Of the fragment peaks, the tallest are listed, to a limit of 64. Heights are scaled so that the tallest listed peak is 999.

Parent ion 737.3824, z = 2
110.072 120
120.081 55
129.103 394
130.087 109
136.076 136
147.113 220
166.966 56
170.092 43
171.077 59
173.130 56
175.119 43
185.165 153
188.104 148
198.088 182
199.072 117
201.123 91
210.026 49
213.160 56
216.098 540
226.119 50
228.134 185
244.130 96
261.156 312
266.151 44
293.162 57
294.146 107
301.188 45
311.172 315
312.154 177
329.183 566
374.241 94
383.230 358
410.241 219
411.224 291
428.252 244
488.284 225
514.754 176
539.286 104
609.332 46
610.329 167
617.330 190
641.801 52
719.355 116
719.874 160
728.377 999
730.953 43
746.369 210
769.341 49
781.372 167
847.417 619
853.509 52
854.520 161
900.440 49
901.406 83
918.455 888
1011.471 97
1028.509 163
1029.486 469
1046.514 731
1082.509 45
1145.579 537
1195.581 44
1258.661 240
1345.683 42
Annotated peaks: 147.113 y1 +K, 261.156 y2 +N, 374.241 y3 +L, 488.284 y4 +N, 617.330 y5 +E, 746.369 y6 +E, 847.417 y7 +T, 918.455 y8 +A, 1046.514 y9 +Q, 1145.579 y10 +V, 1258.661 y11 +L, 216.098 b2 +QS, 329.183 b3 +L, 428.252 b4 +V, 129.103 y1-H2O, 130.087 y1-NH3, 244.130 y2-NH3, 900.440 y8-H2O, 1028.509 y9-H2O, 1029.486 y9-NH3, 514.754 y9-H2O^2, 198.088 b2-H2O, 199.072 b2-NH3, 311.172 b3-H2O, 312.154 b3-NH3, 410.241 b4-H2O, 411.224 b4-NH3, 539.286 b5-NH3, 609.332 b6-H2O, 1082.509 b10-H2O, 188.104 a2, 301.188 a3, 728.377 precursor-H2O^2, 173.130 int. SL-CO, 185.165 int. LV-CO, 201.123 int. SL, 213.160 int. LV, 228.134 int. VQ
Possible peptides: {"QSLVQATEENLNK": "almost certain"}
PTMs: none | Elemental formula: C61H104N18O24 | Precursor mass error: +2.1 ppm | Intensity explained: 81% | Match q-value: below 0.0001 | Protein match: Inter alpha-trypsin inhibitor, heavy chain 4 (Itih4, A6X935) | Position in protein: 324-336 | Organism: Mus musculus

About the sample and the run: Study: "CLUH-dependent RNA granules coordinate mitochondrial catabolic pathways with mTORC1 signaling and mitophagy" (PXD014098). Sample origin: Mus musculus. Experimental condition: material: primary hepatocytes; genotype: liver-specific Cluh knockout. Enzymatic digestion was performed using trypsin. How were the spectra acquired? On Q Exactive, using HCD.